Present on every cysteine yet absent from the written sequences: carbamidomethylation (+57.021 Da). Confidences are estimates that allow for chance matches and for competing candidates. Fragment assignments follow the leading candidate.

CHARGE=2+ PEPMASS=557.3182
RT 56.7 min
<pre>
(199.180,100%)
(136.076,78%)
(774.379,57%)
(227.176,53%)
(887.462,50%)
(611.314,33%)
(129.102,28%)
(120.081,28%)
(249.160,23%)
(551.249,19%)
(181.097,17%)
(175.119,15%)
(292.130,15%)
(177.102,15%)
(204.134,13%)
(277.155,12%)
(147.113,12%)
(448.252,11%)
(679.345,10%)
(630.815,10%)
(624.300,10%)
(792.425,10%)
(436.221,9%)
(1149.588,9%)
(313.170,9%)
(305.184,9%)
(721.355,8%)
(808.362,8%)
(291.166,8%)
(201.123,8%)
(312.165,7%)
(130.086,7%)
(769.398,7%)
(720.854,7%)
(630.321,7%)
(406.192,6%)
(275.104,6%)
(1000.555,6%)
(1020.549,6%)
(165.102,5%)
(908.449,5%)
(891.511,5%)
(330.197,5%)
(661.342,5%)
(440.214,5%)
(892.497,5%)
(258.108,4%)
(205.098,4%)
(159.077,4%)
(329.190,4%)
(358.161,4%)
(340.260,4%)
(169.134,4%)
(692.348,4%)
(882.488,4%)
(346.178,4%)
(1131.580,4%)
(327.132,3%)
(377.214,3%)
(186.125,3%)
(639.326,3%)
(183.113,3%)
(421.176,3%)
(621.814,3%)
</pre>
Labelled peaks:
ion	m/z
y1	175.119
y3	377.214
y4	448.252
y5	611.314
y6	774.379
y7	887.462
y8	1000.555
b2	227.176
b3	340.260
a2	199.180
int. IY-28	249.160
int. IY	277.155
int. YY	327.132
Y immonium	136.076
Assignment: LLIYYATTR
Confidence in the match: secure
Modified residues: none
Elemental formula: C53H84N12O14
Calculated monoisotopic mass: 1112.6230 Da
Precursor mass error: -1.0 ppm
Explained intensity: 53%
Protein match: Ig-like domain-containing protein (A0A8P4GL24)
Protein's organism: Dicentrarchus labrax
Observed mass: 1112.622 Da
Order not shown by the fragments: none
Probably co-isolated: LLYQEEVLKDMTGK [z=3] - y1 147.113, y2 204.134, y3 305.184, y4 436.221, y5 551.249, y6 679.345, y7 792.425, y10 1149.588

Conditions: The sample comes from Dicentrarchus labrax. The sample: material: blood serum. Protein cleavage by trypsin. MS/MS acquired on Orbitrap Exploris 480.